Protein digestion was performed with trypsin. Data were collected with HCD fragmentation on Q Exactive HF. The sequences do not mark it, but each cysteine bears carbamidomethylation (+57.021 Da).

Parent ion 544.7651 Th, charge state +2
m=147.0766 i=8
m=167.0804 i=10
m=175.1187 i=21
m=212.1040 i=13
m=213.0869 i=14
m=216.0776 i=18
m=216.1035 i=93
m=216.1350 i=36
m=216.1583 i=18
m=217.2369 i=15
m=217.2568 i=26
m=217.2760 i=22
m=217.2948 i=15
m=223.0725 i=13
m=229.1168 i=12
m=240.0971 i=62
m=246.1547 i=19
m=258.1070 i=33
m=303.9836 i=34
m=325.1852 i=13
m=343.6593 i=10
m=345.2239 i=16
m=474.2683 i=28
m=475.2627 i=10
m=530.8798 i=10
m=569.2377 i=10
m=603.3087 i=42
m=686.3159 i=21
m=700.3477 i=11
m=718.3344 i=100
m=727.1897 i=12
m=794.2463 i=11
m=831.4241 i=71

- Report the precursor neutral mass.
  In daltons, 1087.516, from (m/z − 1.00728) × 2.

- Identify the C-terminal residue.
  Arginine, i.e. R.

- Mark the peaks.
  175.1187 y1; 229.1168 int(ID); 240.0971 b2-18; 246.1547 y2; 258.1070 b2; 345.2239 y3; 474.2683 y4; 603.3087 y5; 718.3344 y6; 831.4241 y7

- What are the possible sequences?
  EQIDEEVAR
P(correct): 99%
Other possibilities: n/a